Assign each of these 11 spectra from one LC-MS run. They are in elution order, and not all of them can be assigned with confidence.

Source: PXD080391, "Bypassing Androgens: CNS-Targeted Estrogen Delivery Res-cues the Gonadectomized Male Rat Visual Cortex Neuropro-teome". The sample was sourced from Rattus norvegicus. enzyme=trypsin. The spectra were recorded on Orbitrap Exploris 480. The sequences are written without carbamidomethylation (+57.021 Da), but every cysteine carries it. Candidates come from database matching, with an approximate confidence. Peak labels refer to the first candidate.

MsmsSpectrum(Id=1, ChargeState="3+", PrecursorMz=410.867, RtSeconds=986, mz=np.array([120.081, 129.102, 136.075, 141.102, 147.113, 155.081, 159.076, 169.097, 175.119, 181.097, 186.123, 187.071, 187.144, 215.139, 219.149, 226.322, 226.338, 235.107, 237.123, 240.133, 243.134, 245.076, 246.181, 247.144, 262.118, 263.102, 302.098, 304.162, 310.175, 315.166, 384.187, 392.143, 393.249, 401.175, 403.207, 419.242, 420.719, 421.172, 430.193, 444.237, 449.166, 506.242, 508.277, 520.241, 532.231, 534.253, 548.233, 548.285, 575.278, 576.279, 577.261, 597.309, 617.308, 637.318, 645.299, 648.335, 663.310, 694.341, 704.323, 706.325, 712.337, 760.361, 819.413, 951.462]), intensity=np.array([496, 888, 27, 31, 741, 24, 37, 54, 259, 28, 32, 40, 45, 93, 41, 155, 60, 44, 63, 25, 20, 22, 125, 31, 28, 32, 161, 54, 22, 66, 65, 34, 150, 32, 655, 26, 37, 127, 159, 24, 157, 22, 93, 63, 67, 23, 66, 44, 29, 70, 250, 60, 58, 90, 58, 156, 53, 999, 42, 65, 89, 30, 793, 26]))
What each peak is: 175.119: y1 | 304.162: y2 | 597.309: y5 | 712.337: y6 | 420.719: y7^2 | 262.118: b2 | 951.462: y8-18 | 120.081: imm(F)
Match: FNEKDGHVER (90%)
Formula: C52H79N17O18 | Intensity explained: 12% | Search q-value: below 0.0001
Probably co-isolated: KGEDFVK (2+, m/z 411.72): 147.113: y1 | 186.123: b2 | 246.181: y2 | 315.166: b3 | 393.249: y3 | 430.193: b4 | 508.277: y4 | 577.261: b5 | 637.318: y5 | 694.341: y6

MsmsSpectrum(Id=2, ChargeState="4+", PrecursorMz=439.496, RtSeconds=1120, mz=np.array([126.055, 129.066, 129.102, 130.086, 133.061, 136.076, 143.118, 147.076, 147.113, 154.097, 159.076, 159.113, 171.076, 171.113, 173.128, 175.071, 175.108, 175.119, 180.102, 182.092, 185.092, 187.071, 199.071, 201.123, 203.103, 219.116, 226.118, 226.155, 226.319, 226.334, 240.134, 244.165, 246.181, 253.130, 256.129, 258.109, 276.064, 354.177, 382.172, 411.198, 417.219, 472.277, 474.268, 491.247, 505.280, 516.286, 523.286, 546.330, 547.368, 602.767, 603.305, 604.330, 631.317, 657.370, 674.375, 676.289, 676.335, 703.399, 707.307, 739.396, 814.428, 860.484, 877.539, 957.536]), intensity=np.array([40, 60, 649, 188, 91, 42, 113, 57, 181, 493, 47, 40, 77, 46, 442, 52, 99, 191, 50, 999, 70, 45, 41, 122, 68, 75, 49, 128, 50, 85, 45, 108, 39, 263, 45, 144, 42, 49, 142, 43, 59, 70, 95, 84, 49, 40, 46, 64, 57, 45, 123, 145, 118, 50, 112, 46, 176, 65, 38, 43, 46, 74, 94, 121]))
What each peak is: 147.113: y1 | 244.165: y2 | 546.330: y5 | 860.484: y8 | 957.536: y9 | 657.370: y12^2 | 129.102: y1-18 | 130.086: y1-17 | 226.155: y2-18 | 199.071: b2-18 | 523.286: b5-18
Match: ESPKVEKPSVQSSKPK (90%)
Formula: C76H131N21O26 | Intensity explained: 22% | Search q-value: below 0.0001

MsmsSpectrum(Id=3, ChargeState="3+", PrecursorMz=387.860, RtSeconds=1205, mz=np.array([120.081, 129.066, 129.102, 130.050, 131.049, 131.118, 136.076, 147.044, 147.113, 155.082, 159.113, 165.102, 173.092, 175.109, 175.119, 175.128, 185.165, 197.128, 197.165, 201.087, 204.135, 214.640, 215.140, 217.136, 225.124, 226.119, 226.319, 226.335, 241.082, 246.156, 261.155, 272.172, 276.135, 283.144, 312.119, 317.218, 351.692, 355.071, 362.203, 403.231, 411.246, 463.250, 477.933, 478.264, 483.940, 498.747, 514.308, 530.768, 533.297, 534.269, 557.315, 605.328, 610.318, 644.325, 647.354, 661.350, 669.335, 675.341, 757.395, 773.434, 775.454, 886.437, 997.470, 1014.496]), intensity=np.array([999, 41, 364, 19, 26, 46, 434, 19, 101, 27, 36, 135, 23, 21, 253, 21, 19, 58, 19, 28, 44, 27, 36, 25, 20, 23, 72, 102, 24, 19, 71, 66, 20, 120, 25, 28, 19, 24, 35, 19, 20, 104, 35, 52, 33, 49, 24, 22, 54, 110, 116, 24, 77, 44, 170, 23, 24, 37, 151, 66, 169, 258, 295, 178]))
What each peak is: 175.119: y1 | 272.172: y2 | 214.640: y3^2 | 557.315: y4 | 757.395: y6 | 886.437: y7 | 1014.496: y8 | 276.135: b2 | 411.246: y3-17 | 669.335: y5-17 | 997.470: y8-17 | 498.747: y8-18^2 | 173.092: int(EA-28) | 201.087: int(EA) | 120.081: imm(F)
Match: FQEAEERPR (99%)
Formula: C49H76N16O17 | Intensity explained: 44% | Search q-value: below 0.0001

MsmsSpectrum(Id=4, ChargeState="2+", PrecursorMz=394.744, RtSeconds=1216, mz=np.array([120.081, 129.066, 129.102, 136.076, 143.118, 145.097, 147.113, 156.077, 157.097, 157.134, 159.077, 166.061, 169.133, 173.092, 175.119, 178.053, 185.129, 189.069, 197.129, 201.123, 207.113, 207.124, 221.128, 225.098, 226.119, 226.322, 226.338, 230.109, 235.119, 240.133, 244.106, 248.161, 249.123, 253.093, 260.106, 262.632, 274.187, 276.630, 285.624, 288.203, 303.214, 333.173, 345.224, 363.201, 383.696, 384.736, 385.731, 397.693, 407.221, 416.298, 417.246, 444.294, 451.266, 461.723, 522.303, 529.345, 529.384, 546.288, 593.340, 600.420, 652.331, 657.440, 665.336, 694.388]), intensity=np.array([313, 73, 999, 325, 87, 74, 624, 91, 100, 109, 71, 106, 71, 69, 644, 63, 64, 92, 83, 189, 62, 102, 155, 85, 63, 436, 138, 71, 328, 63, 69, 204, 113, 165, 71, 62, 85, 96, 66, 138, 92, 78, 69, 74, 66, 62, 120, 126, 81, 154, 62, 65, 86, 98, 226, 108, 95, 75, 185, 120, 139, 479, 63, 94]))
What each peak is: 147.113: y1 | 303.214: y2 | 416.298: y3 | 529.384: y4 | 600.420: y5 | 657.440: y6 | 189.069: b2 | 260.106: b3 | 129.102: y1-18
Match: MGAILRK (98%)
Formula: C34H65N11O8S | Intensity explained: 28%

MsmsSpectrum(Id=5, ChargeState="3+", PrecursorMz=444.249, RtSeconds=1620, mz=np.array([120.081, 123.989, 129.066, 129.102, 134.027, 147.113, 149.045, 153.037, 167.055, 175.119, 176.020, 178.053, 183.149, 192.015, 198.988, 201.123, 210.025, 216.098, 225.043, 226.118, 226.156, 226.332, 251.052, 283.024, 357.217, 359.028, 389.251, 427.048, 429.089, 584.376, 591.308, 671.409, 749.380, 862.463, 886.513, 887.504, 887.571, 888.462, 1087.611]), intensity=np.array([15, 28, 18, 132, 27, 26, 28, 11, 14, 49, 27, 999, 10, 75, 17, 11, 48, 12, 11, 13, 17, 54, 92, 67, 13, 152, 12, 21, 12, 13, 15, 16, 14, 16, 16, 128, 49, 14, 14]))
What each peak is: 175.119: y1 | 389.251: y3 | 591.308: y5 | 749.380: y7 | 862.463: y8 | 1087.611: y10 | 226.118: b2-18
Match: DKPKLSASDTLR (90%)
Formula: C56H99N17O20 | Intensity explained: 6% | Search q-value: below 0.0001

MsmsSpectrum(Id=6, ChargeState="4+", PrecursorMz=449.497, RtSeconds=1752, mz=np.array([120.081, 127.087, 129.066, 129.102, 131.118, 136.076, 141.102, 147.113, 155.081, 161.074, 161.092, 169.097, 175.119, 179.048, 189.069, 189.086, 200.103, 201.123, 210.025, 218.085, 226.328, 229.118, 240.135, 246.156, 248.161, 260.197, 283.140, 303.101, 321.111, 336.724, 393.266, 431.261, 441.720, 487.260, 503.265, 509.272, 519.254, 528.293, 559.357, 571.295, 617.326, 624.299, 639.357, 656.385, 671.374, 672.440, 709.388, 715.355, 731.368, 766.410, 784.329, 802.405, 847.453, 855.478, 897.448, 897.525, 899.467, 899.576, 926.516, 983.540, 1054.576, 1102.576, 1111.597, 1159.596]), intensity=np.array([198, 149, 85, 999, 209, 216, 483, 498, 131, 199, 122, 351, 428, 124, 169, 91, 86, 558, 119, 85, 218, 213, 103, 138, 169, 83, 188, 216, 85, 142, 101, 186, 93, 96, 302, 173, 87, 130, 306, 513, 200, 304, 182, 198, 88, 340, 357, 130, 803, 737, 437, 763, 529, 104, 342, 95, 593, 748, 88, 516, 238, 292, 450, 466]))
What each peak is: 175.119: y1 | 656.385: y5 | 855.478: y7 | 926.516: y8 | 983.540: y9 | 1054.576: y10 | 1111.597: y11 | 571.295: b5 | 639.357: y5-17
Match: QRTANLGAGAAQPLRDR (99%)
Formula: C73H127N29O24 | Intensity explained: 15% | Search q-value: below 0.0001

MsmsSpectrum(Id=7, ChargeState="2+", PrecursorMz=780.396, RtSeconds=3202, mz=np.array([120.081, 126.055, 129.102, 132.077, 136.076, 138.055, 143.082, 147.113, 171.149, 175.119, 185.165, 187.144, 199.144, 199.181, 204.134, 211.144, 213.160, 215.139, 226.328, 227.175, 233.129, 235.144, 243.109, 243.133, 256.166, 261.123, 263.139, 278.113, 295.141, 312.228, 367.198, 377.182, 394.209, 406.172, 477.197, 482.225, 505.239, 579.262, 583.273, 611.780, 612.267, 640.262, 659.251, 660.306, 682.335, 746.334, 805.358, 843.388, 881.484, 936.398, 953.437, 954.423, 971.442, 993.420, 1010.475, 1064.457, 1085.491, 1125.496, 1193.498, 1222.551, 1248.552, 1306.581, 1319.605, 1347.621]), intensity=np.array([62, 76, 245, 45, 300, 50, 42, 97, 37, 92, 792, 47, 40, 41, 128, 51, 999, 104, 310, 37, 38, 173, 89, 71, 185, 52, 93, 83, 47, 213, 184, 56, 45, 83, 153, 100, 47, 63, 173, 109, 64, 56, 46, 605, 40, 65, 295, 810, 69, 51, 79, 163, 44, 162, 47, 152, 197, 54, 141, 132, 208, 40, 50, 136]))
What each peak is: 147.113: y1 | 204.134: y2 | 367.198: y3 | 482.225: y4 | 583.273: y5 | 746.334: y6 | 843.388: y7 | 971.442: y8 | 1085.491: y9 | 1248.552: y10 | 1347.621: y11 | 213.160: b2 | 312.228: b3 | 129.102: y1-18 | 953.437: y8-18 | 954.423: y8-17 | 185.165: a2 | 171.149: int(VV-28) | 199.144: int(VV) | 233.129: int(PY-28) | 235.144: int(VY-28) | 243.109: int(NQ) | 261.123: int(PY) | 263.139: int(VY) | 278.113: int(YN) | 377.182: int(VYN) | 406.172: int(YNQ) | 477.197: int(PYTD) | 505.239: int(VYNQ) | 640.262: int(PYTDY) | 136.076: imm(Y)
Match: IVVYNQPYTDYGK (90%)
Formula: C73H106N16O22 | Intensity explained: 63% | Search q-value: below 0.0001
Probably co-isolated: ELPPDQAEYCIAR (2+, m/z 781.37): 175.119: y1 | 243.133: b2 | 682.335: y5 | 1010.475: y8 | 1125.496: y9 | 1222.551: y10 | 1319.605: y11

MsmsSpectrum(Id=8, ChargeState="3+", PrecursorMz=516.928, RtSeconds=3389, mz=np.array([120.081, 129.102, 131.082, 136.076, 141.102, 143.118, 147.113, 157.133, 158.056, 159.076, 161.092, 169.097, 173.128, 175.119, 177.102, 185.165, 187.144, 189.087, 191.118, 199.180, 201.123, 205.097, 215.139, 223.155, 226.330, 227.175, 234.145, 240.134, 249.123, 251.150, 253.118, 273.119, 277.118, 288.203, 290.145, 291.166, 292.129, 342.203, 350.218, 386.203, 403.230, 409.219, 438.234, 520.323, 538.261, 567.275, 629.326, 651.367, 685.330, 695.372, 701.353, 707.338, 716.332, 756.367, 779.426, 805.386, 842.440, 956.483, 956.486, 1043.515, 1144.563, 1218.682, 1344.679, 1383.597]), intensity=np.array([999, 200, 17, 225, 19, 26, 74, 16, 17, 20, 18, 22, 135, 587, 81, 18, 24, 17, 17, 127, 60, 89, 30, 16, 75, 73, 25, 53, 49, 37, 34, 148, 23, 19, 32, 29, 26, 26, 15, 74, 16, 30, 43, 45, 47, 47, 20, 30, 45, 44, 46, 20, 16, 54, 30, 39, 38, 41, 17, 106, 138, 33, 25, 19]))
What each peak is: 147.113: y1 | 234.145: y2 | 291.166: y3 | 438.234: y4 | 567.275: y5 | 695.372: y6 | 842.440: y7 | 956.483: y8 | 1043.515: y9 | 1144.563: y10 | 629.326: y11^2 | 1344.679: y12 | 701.353: y13^2 | 205.097: b2 | 292.129: b3 | 707.338: b7 | 129.102: y1-18 | 177.102: a2 | 161.092: int(TS-28) | 173.128: int(SL-28) | 187.144: int(LT-28) | 189.087: int(TS) | 201.123: int(SL) | 215.139: int(LT) | 249.123: int(EF-28) | 277.118: int(EF) | 120.081: imm(F)
Match: FGSLTSNFKEFGSK (99%)
Formula: C71H105N17O22 | Intensity explained: 53% | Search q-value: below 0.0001

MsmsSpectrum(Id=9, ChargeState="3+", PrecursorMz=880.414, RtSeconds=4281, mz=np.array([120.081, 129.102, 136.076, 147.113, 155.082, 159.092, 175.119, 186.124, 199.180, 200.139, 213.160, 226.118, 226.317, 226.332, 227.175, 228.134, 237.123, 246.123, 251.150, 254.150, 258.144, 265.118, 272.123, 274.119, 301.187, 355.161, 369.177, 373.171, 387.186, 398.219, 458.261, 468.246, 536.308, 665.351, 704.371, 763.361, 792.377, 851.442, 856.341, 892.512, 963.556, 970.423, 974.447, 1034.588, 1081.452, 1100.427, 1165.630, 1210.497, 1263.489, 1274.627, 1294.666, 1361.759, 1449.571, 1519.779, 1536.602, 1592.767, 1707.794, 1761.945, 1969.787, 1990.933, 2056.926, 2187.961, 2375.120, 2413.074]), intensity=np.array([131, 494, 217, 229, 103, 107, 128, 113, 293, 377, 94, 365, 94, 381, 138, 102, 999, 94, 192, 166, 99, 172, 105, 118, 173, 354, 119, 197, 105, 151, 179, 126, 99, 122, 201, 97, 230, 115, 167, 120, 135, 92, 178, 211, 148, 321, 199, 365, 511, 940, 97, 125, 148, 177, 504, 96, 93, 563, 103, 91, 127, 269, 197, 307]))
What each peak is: 147.113: y1 | 536.308: y4 | 665.351: y5 | 892.512: y7 | 963.556: y8 | 1034.588: y9 | 1165.630: y10 | 1294.666: y11 | 1519.779: y13 | 1990.933: y17 | 2375.120: y21 | 792.377: y21^3 | 265.118: b2 | 129.102: y1-18 | 258.144: y2-18 | 237.123: a2 | 254.150: int(PGV) | 355.161: int(PQE) | 120.081: imm(F) | 136.076: imm(Y)
Match: TYPGVMHSSCPQEMAAVKEFLEK (99%)
Formula: C115H179N29O36S3 | Intensity explained: 33% | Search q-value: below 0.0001
Probably co-isolated: VGDTIPSVEVFEGEPGK (2+, m/z 880.44): 272.123: b3 | 301.187: y3 | 373.171: b4 | 763.361: y7 | 1274.627: y12

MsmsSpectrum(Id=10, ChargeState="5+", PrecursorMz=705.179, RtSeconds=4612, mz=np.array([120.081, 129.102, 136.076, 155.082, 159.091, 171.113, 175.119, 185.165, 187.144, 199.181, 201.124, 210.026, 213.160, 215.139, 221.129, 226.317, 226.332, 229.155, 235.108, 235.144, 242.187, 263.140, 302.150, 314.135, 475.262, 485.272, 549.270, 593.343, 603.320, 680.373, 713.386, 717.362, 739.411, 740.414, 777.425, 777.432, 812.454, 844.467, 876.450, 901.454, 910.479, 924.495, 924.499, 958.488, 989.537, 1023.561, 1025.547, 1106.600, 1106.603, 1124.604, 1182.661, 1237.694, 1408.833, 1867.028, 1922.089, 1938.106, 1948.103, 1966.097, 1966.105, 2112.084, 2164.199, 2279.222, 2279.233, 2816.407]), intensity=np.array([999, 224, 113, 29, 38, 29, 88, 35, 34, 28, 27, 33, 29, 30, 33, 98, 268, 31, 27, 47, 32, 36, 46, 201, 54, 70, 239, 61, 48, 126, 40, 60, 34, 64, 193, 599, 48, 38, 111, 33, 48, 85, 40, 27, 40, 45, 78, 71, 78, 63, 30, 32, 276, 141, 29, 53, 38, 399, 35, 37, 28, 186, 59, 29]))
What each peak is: 175.119: y1 | 593.343: y5 | 680.373: y6 | 777.425: y7 | 924.495: y8 | 1025.547: y9 | 242.187: b2 | 1867.028: b17 | 1966.097: b18 | 2164.199: b20 | 2279.222: b21 | 1948.103: b18-18 | 1023.561: b19-17^2 | 1938.106: a18 | 155.082: int(PG) | 185.165: int(VL-28) | 201.124: int(TV) | 213.160: int(VL) | 314.135: int(PTD) | 120.081: imm(F)
Match: LKDEVLKETVTQRPGATVPTDFATFPSSAFLR (90%)
Formula: C159H253N41O49 | Intensity explained: 45% | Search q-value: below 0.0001
Probably co-isolated: VYSPHVLNLTLVDLPGM(+15.99)TK (3+, m/z 705.05): 263.140: b2 | 549.270: y5 | 876.450: y8 | 910.479: b8 | 989.537: y9 | 1124.604: b10 | 1237.694: b11

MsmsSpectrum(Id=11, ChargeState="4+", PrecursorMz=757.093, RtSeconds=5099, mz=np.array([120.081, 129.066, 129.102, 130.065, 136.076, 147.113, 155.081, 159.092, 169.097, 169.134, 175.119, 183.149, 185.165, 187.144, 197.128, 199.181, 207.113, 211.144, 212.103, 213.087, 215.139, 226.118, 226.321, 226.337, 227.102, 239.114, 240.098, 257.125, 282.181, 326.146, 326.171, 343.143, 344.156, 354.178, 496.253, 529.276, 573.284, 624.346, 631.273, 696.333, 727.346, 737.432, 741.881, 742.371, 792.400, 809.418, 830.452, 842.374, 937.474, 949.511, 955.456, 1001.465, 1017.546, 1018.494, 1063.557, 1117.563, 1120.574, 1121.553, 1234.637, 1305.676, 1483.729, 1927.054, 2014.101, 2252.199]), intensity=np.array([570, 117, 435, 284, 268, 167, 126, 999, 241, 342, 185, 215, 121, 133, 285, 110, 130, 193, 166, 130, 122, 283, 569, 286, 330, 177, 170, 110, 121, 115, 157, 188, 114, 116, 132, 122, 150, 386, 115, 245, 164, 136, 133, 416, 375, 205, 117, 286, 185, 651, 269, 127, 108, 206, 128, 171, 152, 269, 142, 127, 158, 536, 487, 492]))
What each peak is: 147.113: y1 | 624.346: y6 | 737.432: y7 | 949.511: y9 | 1063.557: y10 | 727.346: y18^3 | 129.102: y1-18 | 212.103: int(GPG) | 326.171: int(PDL) | 343.143: int(PMN) | 631.273: int(PQFEE) | 120.081: imm(F) | 159.092: imm(W)
Match: STSGPGMPMNWPQFEEWNPDLPHTAAK (60%)